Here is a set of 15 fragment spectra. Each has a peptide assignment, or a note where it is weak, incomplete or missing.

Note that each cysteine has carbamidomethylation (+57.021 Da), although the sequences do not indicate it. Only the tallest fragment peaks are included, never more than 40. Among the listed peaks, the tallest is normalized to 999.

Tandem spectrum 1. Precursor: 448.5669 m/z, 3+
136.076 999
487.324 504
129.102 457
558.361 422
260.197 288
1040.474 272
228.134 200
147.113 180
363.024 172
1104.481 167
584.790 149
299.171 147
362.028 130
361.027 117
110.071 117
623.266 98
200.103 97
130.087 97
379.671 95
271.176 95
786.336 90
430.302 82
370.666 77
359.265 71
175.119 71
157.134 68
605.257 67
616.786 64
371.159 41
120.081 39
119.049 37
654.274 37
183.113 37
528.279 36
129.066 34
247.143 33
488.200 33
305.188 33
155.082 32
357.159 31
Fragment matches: y1 (147.113); y2 (260.197); y3 (359.265); y4 (430.302); y5 (487.324); y6 (558.361); b5 (623.266); b6 (786.336); y1-H2O (129.102); y1-NH3 (130.087); b5-H2O (605.257); int. AG (129.066); int. AGA (200.103); int. GAV (228.134); int. AGAV (299.171); immonium Y (136.076)
Ranked matches:
1) YKEDSYAGAVIK: 0.99
PTMs: none | Molecular formula: C61H94N14O20 | Monoisotopic mass: 1342.6769 Da | Mass error: +1.5 ppm | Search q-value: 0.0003 | Protein's organism: Sordaria macrospora

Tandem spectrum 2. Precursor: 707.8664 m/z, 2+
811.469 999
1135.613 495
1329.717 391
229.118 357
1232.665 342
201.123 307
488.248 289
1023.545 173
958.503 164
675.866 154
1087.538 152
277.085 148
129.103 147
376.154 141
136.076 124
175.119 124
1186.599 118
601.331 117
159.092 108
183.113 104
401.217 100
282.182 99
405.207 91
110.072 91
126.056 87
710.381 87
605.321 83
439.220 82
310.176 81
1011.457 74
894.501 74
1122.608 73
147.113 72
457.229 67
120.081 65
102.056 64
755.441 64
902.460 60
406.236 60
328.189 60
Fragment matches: y1 (175.119); y3 (401.217); y4 (488.248); y5 (601.331); y7 (811.469); y7^2 (406.236); y8 (958.503); y9 (1087.538); b2 (229.118); b3 (328.189); b4 (457.229); y8-CH4SO (894.501); y9-CH4SO (1023.545); b3-H2O (310.176); b4-H2O (439.220); a1 (102.056); a2 (201.123); p-CH4SO^2 (675.866); int. EM(ox) (277.085); int. VEM(ox) (376.154)
Ranked matches:
1) EVVEM(ox)PLLSPER: 0.99
PTMs: oxidation on M5 | Molecular formula: C61H103N15O21S | Monoisotopic mass: 1413.7174 Da | Mass error: +0.6 ppm | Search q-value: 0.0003 | Protein's organism: Sordaria macrospora

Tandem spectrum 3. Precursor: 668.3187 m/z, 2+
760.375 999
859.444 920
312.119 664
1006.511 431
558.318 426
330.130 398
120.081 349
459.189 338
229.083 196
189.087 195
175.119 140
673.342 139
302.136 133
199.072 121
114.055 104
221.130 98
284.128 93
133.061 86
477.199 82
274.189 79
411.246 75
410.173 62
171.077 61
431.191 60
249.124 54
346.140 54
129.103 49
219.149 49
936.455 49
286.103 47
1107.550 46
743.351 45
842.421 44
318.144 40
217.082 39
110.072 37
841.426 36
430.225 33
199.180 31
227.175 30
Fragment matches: y1 (175.119); y2 (274.189); y3 (411.246); y4 (558.318); y5 (673.342); y6 (760.375); y7 (859.444); y7^2 (430.225); y8 (1006.511); b1 (114.055); b2 (229.083); b3 (330.130); b4 (477.199); y6-NH3 (743.351); y7-H2O (841.426); y7-NH3 (842.421); b3-H2O (312.119); b4-H2O (459.189); a3 (302.136); int. DT-CO (189.087); int. DT-H2O (199.072); int. DT (217.082); int. TF-CO (221.130); int. TF (249.124); immonium H (110.072); immonium F (120.081)
Ranked matches:
1) (ac)-ADTFVSDFHVR: 0.99
PTMs: acetylation on the N-terminus | Molecular formula: C60H86N16O19 | Monoisotopic mass: 1334.6255 Da | Mass error: -2.0 ppm | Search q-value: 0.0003 | Protein's organism: Sordaria macrospora

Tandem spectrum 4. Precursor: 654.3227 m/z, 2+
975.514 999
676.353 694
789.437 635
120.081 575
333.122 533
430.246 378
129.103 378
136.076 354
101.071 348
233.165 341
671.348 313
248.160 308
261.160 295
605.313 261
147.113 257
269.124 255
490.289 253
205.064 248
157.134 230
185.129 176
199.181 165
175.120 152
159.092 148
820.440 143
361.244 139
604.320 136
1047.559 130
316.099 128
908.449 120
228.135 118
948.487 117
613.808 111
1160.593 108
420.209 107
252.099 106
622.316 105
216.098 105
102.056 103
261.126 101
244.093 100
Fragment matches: y1 (147.113); y2 (248.160); y3 (361.244); y4 (490.289); y5 (605.313); y6 (676.353); y7 (789.437); y8 (975.514); y10 (1160.593); b2 (205.064); b3 (333.122); y1-H2O (129.103); b3-CH4SO (269.124); b3-NH3 (316.099); p-CH4SO^2 (622.316); int. LA-CO (157.134); int. LA (185.129); immonium Q (101.071); immonium E (102.056); immonium W (159.092)
Ranked matches:
1) M(ox)GQWLADELTK: 0.90
PTMs: oxidation on M1 | Molecular formula: C57H90N14O19S | Monoisotopic mass: 1306.6227 Da | Mass error: +6.2 ppm | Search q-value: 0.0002 | Protein's organism: Sordaria macrospora

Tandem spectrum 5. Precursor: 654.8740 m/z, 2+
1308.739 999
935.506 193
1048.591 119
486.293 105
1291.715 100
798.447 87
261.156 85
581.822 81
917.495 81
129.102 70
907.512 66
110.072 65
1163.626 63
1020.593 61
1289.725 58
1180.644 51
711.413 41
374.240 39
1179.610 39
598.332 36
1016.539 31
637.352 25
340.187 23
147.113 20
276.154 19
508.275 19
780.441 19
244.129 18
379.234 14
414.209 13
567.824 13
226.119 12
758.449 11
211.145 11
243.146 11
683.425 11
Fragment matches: y1 (147.113); y2 (261.156); y3 (374.240); b4 (414.209); b6 (598.332); b7 (711.413); b8 (798.447); b9 (935.506); b10 (1048.591); b11^2 (581.822); y1-H2O (129.102); y2-H2O (243.146); y2-NH3 (244.129); b8-H2O (780.441); b9-H2O (917.495); a7 (683.425); a9 (907.512); a10 (1020.593); p (1308.739); immonium H (110.072)
Ranked matches:
1) RGAEAILSHLNK: 0.99
PTMs: none | Molecular formula: C56H97N19O17 | Monoisotopic mass: 1307.7310 Da | Mass error: +1.9 ppm | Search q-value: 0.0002 | Protein's organism: Sordaria macrospora

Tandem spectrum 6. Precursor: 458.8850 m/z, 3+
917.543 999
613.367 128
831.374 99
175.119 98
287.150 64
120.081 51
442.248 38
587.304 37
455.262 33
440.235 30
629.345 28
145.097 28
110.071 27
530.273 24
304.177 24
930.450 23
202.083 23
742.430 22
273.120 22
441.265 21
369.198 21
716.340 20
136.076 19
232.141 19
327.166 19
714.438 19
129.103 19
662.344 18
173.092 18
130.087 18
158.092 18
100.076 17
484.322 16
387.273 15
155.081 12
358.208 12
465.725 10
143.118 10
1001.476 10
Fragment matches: y1 (175.119); y2 (232.141); y3 (369.198); y4 (440.235); y5 (587.304); y6 (716.340); y7 (831.374); y8 (930.450); y8^2 (465.725); y9 (1001.476); b2 (173.092); y1-NH3 (158.092); b2-H2O (155.081); a2 (145.097); int. SNA (273.120); immonium H (110.071); immonium F (120.081)
Ranked matches:
1) ATSNAVDEFAHGR: 0.99
PTMs: none | Molecular formula: C57H87N19O21 | Monoisotopic mass: 1373.6324 Da | Mass error: +0.6 ppm | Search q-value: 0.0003 | Protein's organism: Sordaria macrospora

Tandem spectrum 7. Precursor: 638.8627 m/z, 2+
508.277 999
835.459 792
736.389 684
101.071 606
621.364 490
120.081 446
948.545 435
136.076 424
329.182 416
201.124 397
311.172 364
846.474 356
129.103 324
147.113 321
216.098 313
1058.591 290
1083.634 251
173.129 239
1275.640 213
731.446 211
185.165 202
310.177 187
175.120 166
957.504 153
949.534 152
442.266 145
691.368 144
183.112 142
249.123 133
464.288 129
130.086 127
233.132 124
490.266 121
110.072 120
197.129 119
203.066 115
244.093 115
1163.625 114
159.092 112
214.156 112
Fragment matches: y1 (147.113); y2 (310.177); y4 (508.277); y5 (621.364); y6 (736.389); y7 (835.459); y8 (948.545); y10 (1163.625); b2 (201.124); b3 (329.182); b4 (442.266); y1-H2O (129.103); y1-NH3 (130.086); y4-H2O (490.266); y9-H2O (1058.591); b2-H2O (183.112); b3-H2O (311.172); b9-H2O (949.534); a2 (173.129); int. SQ (216.098); immonium Q (101.071); immonium Y (136.076)
Ranked matches:
1) LSQLVDLPTYK: 0.99
PTMs: none | Molecular formula: C59H97N13O18 | Monoisotopic mass: 1275.7075 Da | Mass error: +2.7 ppm | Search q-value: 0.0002 | Protein's organism: Sordaria macrospora

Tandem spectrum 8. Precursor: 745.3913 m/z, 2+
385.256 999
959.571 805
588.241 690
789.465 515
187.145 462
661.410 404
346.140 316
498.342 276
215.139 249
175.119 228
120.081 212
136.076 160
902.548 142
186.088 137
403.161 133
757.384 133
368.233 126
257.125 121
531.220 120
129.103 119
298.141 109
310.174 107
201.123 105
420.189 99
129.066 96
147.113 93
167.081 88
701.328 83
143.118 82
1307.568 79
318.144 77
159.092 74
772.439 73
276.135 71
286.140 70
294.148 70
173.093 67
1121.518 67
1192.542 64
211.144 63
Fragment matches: y1 (175.119); y3 (385.256); y4 (498.342); y5 (661.410); y6 (789.465); y7 (902.548); y8 (959.571); b3 (346.140); b4 (403.161); b5 (531.220); b6 (588.241); b7 (701.328); y3-NH3 (368.233); y6-NH3 (772.439); a3 (318.144); int. AG (129.066); int. GQ (186.088); int. LP (211.144); int. AGQ (257.125); int. YAGQ (420.189); immonium Y (136.076)
Ranked matches:
1) (pyro)-QYAGQGLQYLPLR: 0.99
PTMs: cyclisation to pyroglutamate on the N-terminus | Molecular formula: C69H104N18O19 | Monoisotopic mass: 1488.7725 Da | Mass error: -3.0 ppm | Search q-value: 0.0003 | Protein's organism: Sordaria macrospora

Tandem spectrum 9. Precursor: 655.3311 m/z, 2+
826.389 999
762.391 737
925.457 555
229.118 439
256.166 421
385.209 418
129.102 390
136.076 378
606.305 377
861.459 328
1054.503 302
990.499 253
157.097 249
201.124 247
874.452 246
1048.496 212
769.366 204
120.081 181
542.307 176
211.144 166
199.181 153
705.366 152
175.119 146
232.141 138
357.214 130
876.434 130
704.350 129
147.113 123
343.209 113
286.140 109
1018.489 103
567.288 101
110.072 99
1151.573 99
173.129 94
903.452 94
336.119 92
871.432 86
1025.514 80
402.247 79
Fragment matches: y1 (175.119); y2 (232.141); y4 (402.247); y6 (606.305); y7 (769.366); y8 (826.389); y9 (925.457); y10 (1054.503); b2 (157.097); b3 (256.166); b4 (385.209); y6-CH4SO (542.307); y7-CH4SO (705.366); y8-CH4SO (762.391); y9-CH4SO (861.459); y10-CH4SO (990.499); a2 (129.102); a4 (357.214); int. VE-CO (201.124); int. VE (229.118); int. EVG (286.140); immonium Y (136.076)
Ranked matches:
1) GVVEVGYGM(ox)GLGR: 0.99
PTMs: oxidation on M9 | Molecular formula: C56H92N16O18S | Monoisotopic mass: 1308.6496 Da | Mass error: -1.5 ppm | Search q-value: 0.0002 | Protein's organism: Sordaria macrospora

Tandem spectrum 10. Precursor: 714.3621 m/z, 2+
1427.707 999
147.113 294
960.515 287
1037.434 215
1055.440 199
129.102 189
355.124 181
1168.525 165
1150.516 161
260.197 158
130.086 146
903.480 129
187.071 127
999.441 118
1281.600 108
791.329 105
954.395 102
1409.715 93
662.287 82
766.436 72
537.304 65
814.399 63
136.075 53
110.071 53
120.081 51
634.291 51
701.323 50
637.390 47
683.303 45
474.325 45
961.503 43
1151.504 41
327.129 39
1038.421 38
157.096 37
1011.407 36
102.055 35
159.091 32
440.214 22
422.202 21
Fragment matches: y1 (147.113); y2 (260.197); y4 (474.325); y5 (637.390); y6 (766.436); y7 (903.480); y8 (960.515); y9^2 (537.304); b4 (355.124); b7 (662.287); b8 (791.329); b9 (954.395); b10 (1055.440); b11 (1168.525); b12 (1281.600); y1-H2O (129.102); y1-NH3 (130.086); b10-H2O (1037.434); b10-NH3 (1038.421); b11-H2O (1150.516); b11-NH3 (1151.504); a4 (327.129); a7 (634.291); p (1427.707); int. GE (187.071); immonium E (102.055); immonium H (110.071); immonium Y (136.075)
Ranked matches:
1) (pyro)-QGGEIGHEYTLIK: 0.99
PTMs: cyclisation to pyroglutamate on the N-terminus | Molecular formula: C64H98N16O21 | Monoisotopic mass: 1426.7092 Da | Mass error: +0.3 ppm | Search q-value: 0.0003 | Protein's organism: Sordaria macrospora

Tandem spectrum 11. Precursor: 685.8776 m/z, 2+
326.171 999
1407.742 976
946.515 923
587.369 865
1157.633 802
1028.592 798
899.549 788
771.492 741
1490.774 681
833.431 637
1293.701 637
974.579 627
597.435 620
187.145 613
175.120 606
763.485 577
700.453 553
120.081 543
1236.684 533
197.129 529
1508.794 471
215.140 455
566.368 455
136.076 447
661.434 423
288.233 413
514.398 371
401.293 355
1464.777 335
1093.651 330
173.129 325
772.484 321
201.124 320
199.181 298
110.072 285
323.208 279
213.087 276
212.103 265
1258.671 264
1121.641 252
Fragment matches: y1 (175.120); y8 (833.431); y9 (946.515); b2 (213.087); b3 (326.171)
Ranked matches:
1) DPLVLGTVALCGR: 0.90
PTMs: only the fixed ones | Molecular formula: C59H103N17O18S | Monoisotopic mass: 1369.7388 Da | Mass error: +1.4 ppm | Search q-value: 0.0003 | Protein's organism: Sordaria macrospora

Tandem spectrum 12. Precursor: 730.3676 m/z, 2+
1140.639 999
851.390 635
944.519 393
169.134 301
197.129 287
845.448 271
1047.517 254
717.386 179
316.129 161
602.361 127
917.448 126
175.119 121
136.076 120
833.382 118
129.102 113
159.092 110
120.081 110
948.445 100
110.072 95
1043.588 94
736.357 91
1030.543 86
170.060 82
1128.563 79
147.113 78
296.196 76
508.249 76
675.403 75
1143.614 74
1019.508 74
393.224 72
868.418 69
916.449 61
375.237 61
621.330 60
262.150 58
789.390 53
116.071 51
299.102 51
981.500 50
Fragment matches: y1 (175.119); y3 (375.237); y7 (868.418); y8 (981.500); y9 (1128.563); y7-NH3 (851.390); immonium F (120.081); immonium Y (136.076)
Ranked matches:
1) LAM(ox)FLTDNYSIR: 0.90
PTMs: oxidation on M3 | Molecular formula: C65H102N16O20S | Monoisotopic mass: 1458.7177 Da | Mass error: +2.0 ppm | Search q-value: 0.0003 | Protein's organism: Sordaria macrospora

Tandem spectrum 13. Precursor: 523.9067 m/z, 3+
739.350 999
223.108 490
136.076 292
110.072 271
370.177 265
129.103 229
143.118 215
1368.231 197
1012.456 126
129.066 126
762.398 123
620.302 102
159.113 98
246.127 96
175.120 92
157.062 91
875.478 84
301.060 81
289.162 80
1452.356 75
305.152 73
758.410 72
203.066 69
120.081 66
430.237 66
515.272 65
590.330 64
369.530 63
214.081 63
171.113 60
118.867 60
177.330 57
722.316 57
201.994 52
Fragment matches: y1 (175.120); y2 (289.162); y6 (739.350); y6^2 (370.177); y8 (1012.456); y11^2 (620.302); b2 (129.066); y6-NH3 (722.316); int. GI-CO (143.118); int. GI (171.113); int. SD (203.066); immonium H (110.072)
Ranked matches:
1) GASDGGICIPHSENR: 0.90
PTMs: only the fixed ones | Molecular formula: C62H100N22O24S | Monoisotopic mass: 1568.7002 Da | Mass error: -1.2 ppm | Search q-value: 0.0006 | Protein's organism: Sordaria macrospora

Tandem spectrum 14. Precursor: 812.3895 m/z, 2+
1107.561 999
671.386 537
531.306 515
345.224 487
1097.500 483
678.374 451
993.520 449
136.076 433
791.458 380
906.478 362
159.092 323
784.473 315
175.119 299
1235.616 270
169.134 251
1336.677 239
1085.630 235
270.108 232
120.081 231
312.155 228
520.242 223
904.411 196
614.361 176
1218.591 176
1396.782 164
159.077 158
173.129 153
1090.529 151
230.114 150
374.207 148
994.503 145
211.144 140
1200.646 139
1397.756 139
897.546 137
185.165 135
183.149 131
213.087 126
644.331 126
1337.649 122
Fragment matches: y1 (175.119); y3 (345.224); y4 (531.306); y5 (678.374); y6 (791.458); y7 (906.478); y8 (993.520); y9 (1107.561); y10 (1235.616); y11 (1336.677); b2 (159.077); y9-NH3 (1090.529); y10-NH3 (1218.591); b3-H2O (270.108); int. TQ (230.114); immonium F (120.081); immonium W (159.092)
Ranked matches:
1) ASETQNSDLFWGLR: 0.99
PTMs: none | Molecular formula: C71H106N20O24 | Monoisotopic mass: 1622.7689 Da | Mass error: -2.7 ppm | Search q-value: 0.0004 | Protein's organism: Sordaria macrospora

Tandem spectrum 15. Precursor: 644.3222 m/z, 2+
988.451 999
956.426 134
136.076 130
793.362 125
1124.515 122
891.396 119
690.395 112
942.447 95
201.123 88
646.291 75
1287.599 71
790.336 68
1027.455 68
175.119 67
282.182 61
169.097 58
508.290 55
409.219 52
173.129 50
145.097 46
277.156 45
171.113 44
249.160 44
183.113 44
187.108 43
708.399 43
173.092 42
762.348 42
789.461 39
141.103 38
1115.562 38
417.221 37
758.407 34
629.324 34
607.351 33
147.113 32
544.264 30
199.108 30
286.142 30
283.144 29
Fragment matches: y1 (147.113); y6 (758.407); y9 (1115.562); b2 (173.092); a2 (145.097); immonium Y (136.076)
Ranked matches:
1) TAEEVYTALYK: 0.55
2) SLAHQRGTGM(ox)GR isolated at M+1: 0.05

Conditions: The material is from Sordaria macrospora. Digestion protease: trypsin. Source instrument: Q Exactive HF. Processing: isotope clusters collapsed and converted to charge 1; other peaks left as measured.